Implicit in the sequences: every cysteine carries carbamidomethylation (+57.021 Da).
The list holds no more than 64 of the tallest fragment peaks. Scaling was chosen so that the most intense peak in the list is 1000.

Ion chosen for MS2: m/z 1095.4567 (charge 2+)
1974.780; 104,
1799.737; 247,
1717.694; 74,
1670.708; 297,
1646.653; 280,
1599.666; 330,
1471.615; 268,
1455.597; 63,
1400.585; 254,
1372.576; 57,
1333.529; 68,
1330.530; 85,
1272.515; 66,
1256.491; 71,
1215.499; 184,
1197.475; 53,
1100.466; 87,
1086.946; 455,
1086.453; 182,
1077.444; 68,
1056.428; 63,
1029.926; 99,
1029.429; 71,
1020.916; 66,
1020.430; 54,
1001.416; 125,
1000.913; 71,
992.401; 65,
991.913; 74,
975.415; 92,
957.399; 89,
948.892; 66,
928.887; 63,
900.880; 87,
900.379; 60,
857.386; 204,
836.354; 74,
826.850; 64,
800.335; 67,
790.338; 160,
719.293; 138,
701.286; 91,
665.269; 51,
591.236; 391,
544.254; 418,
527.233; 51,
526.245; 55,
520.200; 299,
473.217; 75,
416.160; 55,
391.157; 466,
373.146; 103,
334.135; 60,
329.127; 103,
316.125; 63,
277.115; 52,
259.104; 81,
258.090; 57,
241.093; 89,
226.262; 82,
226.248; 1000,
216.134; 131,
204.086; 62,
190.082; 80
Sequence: KSPCAPSEGGEDGGAAQAEGGSGN
Reliability: very high, 99%
Alternatives: none
Chemical formula: C84H132N28O39S | Error: +2.8 ppm | Explained intensity: 82% | Cleavages seen: 17 of 23 | Precursor neutral mass: 2188.899 Da | Residues whose order the peaks leave open: K1-S2, P3-C4, P6-E8, G9-E11
Peak labels: 190.08 [y_2], 216.13 [b_2], 258.09 [int(PC)], 259.10 [y_3-H2O], 277.12 [y_3], 316.13 [y_4-H2O], 329.13 [int(PCA)], 334.14 [y_4], 373.15 [y_5-H2O], 391.16 [y_5], 416.16 [int(SPCA)], 473.22 [b_4], 520.20 [y_6], 526.25 [b_5-H2O], 527.23 [b_5-NH3], 544.25 [b_5], 591.24 [y_7], 665.27 [b_14++], 701.29 [y_8-H2O], 719.29 [y_8], 790.34 [y_9], 800.34 [b_17++], 826.85 [b_18-H2O++], 857.39 [b_8], 900.38 [b_19++], 900.88 [b_19++ isotope], 928.89 [b_20++], 948.89 [b_21-NH3++], 957.40 [b_21++], 975.42 [y_12], 991.91 [b_22-H2O++], 992.40 [b_22-NH3++], 1000.91 [b_22++], 1001.42 [b_22++ isotope], 1020.43 [b_23-H2O++], 1020.92 [b_23-NH3++], 1029.43 [b_23++], 1029.93 [b_23++ isotope], 1086.45 [precursor-H2O++], 1086.95 [precursor-NH3++], 1100.47 [b_11], 1197.48 [b_12-H2O], 1215.50 [b_12], 1272.52 [b_13], 1333.53 [y_16], 1372.58 [a_15], 1400.59 [b_15], 1471.62 [b_16], 1599.67 [b_17], 1646.65 [y_19], 1670.71 [b_18], 1717.69 [y_20], 1799.74 [b_19], 1974.78 [y_22]

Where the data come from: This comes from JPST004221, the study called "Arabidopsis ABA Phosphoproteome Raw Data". The sample originates from Arabidopsis thaliana. Sample conditions: strain: Col-0; genotype: wild type; material: shoot; treatment: abscisic acid (ABA); dose: 50 µM; time: 90 min; extract: phosphopeptide enrichment (HAMMOC). Protein digestion was performed with trypsin. Setup: Q Exactive, HCD.